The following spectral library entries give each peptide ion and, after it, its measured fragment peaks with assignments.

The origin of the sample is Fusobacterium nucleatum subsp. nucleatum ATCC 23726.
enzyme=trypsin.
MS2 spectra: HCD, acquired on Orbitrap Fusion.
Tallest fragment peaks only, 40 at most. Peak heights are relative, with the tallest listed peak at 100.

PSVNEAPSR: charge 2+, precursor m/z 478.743
pic 129.102 / 21
pic 136.076 / 77
pic 147.113 / 13
pic 149.174 / 17
pic 157.097 / 81 <a2>
pic 159.113 / 17
pic 167.082 / 78 <b2-H2O>
pic 173.129 / 16
pic 175.119 / 37 <y1>
pic 185.092 / 95 <b2>
pic 195.077 / 26
pic 196.061 / 15
pic 197.129 / 13
pic 200.103 / 12
pic 207.113 / 33 <y4-NH3^2+>
pic 214.119 / 12 <int. VN>
pic 235.108 / 18
pic 244.093 / 12 <int. NE>
pic 245.077 / 11
pic 259.075 / 26
pic 266.150 / 21 <b3-H2O>
pic 288.204 / 61
pic 295.611 / 11
pic 307.144 / 34
pic 330.113 / 18
pic 342.178 / 62 <y3-NH3>
pic 350.136 / 20
pic 359.205 / 44 <y3>
pic 430.242 / 90 <y4>
pic 470.208 / 16
pic 559.285 / 60 <y5>
pic 618.286 / 12
pic 652.354 / 17
pic 656.303 / 15 <y6-NH3>
pic 673.328 / 94 <y6>
pic 674.323 / 49
pic 683.319 / 14
pic 772.396 / 59 <y7>
pic 842.407 / 12 <y8-NH3>
pic 859.428 / 100 <y8>
Reliability: confident, 99%